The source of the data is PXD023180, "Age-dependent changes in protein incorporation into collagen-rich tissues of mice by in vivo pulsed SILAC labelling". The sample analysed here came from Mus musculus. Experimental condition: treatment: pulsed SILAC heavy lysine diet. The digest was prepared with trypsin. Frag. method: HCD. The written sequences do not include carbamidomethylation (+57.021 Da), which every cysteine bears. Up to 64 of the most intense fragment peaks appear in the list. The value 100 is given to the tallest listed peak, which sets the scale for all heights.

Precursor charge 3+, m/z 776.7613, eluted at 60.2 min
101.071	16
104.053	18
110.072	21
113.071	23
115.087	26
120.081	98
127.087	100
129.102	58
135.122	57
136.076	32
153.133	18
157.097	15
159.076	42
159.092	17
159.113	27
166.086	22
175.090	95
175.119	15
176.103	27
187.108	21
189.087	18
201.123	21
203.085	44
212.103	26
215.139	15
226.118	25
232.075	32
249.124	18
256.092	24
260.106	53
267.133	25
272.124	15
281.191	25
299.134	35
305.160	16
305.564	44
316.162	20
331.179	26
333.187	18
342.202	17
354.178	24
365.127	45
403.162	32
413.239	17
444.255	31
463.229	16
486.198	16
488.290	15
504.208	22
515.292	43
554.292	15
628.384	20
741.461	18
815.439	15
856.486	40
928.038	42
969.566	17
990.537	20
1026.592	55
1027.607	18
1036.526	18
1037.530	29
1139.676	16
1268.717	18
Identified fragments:
153.13  y1 +K(+6.02)
281.19  y3 +GA
444.26  y4 +Y
515.29  y5 +A
741.46  y7 +LL
856.49  y8 +D
969.57  y9 +I
1026.59  y10 +G
1139.68  y11 +L
1268.72  y12 +E
928.04  y17++
203.09  b2 +AM
260.11  b3 +G
135.12  y1-H2O
175.09  a2
272.12  internal-GVD
342.20  internal-VEL
354.18  internal-PQQ
403.16  internal-MGVD
413.24  internal-ELGI
488.29  internal-PQQK(+6.02)
101.07  Q immonium
104.05  M immonium
136.08  Y immonium
Putative peptide: AMGVDPQQK(+6.02)VELGIDLLAYGAK(+6.02)
P(correct): 0.99
PTMs: a heavy SILAC label on K9 and a heavy SILAC label on K22 | Formula: C91[13C]12H170N26O32S | Calculated monoisotopic mass: 2327.2598 Da | Protein: Myozenin-1 (Myoz1, Q9JK37) | Protein positions: 188-209 | Organism: Mus musculus | Measured neutral mass: 2327.262 Da | Order not fixed by the main ion series: A1-M2, V4-D5, P6-V10, G20-A21